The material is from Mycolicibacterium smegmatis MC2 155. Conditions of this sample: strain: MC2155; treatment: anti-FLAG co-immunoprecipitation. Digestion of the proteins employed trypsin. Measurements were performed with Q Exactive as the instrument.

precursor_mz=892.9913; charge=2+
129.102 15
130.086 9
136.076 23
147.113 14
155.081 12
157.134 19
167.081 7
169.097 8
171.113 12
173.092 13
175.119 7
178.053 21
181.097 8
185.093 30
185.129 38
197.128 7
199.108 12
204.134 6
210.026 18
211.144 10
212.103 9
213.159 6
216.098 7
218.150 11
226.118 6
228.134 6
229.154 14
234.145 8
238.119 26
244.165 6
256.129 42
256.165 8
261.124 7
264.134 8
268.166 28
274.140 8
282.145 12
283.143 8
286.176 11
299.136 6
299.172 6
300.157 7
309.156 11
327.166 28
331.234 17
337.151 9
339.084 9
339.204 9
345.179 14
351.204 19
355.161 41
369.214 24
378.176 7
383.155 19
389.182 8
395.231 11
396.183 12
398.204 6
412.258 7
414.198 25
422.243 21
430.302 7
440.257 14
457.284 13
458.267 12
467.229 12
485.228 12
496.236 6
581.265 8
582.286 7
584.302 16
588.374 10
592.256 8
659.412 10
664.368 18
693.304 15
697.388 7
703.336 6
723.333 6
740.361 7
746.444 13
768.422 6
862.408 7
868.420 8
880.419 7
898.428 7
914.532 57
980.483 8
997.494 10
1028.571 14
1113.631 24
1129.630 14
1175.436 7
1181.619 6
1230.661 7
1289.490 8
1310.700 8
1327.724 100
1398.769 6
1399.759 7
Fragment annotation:
- 1327.724: y14
- 914.532: y10
- 256.129: PAS internal
- 185.129: b2
- 268.166: b3-H2O
- 327.166: PASA internal
- 238.119: PAS-H2O internal
- 414.198: PTTN internal
- 369.214: b4-H2O
- 157.134: a2
- 664.368: y14^2
- 331.234: y3
- 129.102: y1-H2O
- 147.113: y1
- 1129.630: y12
- 1028.571: y11
- 440.257: b5-H2O
- 345.179: ATTA internal
- 746.444: y8
- 458.267: b5
- 282.145: PTT-H2O internal
- 286.176: b3
- 218.150: y2
- 588.374: y6
- 659.412: y7
- 130.086: y1-NH3
- 283.143: NPA internal
- 274.140: ATT internal
- 1310.700: y14-NH3
- 582.286: PTTNPA internal
- 430.302: y4
- 1230.661: y13
- 300.157: PTT internal
- 1398.769: y15
What it could be:
1) LATTAPTTNPASASAVLAK (prob. 99%)
PTMs: none
Chemical formula: C77H133N21O27
Mass error: +0.0 ppm
Protein match: Fatty-acid-CoA ligase FadD6 (fadD6, I7GER0)
Residues: 176-194
Residues whose order the peaks leave open: L1-A2, P10-A11, S14-A15